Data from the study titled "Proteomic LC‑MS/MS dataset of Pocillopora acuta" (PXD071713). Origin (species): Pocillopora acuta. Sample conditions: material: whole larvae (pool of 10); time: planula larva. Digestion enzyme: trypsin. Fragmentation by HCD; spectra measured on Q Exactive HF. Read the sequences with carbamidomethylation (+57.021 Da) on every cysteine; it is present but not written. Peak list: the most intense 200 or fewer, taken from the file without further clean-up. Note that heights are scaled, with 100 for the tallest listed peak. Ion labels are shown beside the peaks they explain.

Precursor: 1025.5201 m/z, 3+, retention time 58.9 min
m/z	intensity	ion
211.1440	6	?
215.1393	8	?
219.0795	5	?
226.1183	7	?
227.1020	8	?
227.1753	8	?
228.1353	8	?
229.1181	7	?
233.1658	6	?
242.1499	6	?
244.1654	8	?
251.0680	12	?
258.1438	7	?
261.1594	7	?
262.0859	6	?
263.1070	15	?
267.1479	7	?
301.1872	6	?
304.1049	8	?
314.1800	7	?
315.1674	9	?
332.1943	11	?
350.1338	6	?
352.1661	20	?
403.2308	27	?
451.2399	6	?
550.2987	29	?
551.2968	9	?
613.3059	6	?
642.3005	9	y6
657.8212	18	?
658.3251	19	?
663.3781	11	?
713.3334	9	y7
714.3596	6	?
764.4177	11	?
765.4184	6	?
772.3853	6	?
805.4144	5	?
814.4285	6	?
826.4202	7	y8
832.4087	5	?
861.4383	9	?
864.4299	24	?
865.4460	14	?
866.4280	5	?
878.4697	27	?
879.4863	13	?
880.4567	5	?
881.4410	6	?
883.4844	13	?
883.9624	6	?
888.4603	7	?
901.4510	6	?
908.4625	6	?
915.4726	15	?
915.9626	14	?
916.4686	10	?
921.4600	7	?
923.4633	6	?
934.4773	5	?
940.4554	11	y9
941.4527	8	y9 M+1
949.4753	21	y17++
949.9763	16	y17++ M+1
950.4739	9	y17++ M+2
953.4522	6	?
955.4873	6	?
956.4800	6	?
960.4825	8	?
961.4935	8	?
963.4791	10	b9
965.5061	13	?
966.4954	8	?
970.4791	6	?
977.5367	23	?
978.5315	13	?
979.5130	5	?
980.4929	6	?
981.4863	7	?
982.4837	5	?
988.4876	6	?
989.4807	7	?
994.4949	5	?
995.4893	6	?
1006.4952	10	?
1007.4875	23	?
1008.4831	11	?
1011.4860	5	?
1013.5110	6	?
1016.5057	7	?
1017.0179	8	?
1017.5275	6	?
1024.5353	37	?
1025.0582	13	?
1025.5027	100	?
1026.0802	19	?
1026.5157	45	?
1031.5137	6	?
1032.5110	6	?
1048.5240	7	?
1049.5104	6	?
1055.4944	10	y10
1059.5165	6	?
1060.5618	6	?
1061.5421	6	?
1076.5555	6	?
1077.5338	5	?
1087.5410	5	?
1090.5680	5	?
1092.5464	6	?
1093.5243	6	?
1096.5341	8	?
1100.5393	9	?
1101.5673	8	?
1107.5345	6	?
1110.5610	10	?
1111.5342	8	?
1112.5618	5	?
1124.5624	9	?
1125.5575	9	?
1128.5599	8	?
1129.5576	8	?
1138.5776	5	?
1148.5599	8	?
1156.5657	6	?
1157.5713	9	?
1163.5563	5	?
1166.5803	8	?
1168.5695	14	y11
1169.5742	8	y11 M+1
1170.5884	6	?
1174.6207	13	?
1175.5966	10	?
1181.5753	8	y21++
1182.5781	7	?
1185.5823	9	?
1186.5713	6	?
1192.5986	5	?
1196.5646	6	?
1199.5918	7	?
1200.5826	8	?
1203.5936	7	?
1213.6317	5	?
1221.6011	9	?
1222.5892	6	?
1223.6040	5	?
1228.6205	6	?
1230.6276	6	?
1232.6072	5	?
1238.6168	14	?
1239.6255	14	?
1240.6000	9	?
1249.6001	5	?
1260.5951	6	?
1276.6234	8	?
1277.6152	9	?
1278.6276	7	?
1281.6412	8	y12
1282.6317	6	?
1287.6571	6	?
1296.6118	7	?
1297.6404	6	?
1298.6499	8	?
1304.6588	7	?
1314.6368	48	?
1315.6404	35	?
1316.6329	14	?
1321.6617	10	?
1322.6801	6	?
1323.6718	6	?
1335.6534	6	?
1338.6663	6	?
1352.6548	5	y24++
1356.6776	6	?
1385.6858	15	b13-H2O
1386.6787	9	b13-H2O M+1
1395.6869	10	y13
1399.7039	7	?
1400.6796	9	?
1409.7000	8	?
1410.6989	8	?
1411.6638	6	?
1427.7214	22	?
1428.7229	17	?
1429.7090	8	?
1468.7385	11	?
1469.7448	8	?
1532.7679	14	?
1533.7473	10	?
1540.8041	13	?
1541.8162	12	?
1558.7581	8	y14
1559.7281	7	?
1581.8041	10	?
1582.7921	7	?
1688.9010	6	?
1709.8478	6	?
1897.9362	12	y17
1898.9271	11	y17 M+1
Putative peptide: LSIGLNDYSTLPELYNLLDNLAHESGGR
Confidence: highly likely, 90%
Mods: none; Calculated mass: 3073.5356 Da; Share of listed intensity explained: 11%; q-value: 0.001; Measured neutral mass: 3073.538 Da; Order not fixed by the main ion series: L1-G4, L5-D7, Y8-S9, T10-L11, P12-L14, H23-R28